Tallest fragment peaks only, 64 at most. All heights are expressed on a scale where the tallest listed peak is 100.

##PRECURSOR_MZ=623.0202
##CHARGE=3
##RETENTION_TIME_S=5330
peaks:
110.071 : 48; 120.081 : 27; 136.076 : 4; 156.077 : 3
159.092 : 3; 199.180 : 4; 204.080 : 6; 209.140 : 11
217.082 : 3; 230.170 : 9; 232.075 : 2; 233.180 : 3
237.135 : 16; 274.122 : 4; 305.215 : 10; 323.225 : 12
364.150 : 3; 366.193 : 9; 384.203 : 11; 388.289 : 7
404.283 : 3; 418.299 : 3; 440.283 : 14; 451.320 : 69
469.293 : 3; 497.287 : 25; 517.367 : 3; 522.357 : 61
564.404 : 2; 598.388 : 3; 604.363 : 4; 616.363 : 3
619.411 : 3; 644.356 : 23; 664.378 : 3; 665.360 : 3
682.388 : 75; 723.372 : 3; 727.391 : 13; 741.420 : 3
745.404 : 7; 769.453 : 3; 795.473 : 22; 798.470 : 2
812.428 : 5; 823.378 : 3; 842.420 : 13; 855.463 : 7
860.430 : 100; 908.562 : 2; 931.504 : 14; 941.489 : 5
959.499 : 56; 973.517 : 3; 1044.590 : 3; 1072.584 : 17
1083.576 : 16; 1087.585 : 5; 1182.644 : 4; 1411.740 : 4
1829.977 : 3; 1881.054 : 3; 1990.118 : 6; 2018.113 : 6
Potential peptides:
1. HVFLFTDVLLC(cam)AK(tmtpro), probability 0.99
Modifications: carbamidomethylation on C11 and a TMTpro tag on K13; Calculated monoisotopic mass: 1866.0398 Da; Share of listed intensity explained: 81%; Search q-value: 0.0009; Taxon: Rattus norvegicus; Order not shown by the fragments: H1-V2
Fragment assignments: 860.43 [b7] | 682.39 [y3] | 451.32 [y1] | 522.36 [y2] | 959.50 [b8] | 110.07 [H immonium] | 120.08 [F immonium] | 497.29 [b4] | 644.36 [b5] | 795.47 [y4] | 1072.58 [b9] | 237.14 [b2] | 931.50 [a8] | 842.42 [b7-H2O] | 727.39 [b6-H2O] | 209.14 [a2] | 384.20 [b3] | 305.22 [intact tag] | 366.19 [b3-H2O] | 745.40 [b6] | 204.08 [int C(cam)A-CO] | 941.49 [b8-H2O] | 274.12 [int LC(cam)] | 616.36 [a5] | 217.08 [int TD] | 1044.59 [a9] | 665.36 [y3-NH3] | 469.29 [a4] | 364.15 [int FTD] | 664.38 [y3-H2O] | 232.08 [int C(cam)A] | 908.56 [y5]

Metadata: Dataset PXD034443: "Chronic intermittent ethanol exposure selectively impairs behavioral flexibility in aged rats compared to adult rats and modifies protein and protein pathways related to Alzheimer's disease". The sample was prepared from Rattus norvegicus. Sample conditions: material: hippocampus; time: young adult (8 weeks old at start); tmt mix: ethanol gavage and water gavage rats; fraction: 15. Digest: trypsin. Acquisition instrument: Q Exactive HF.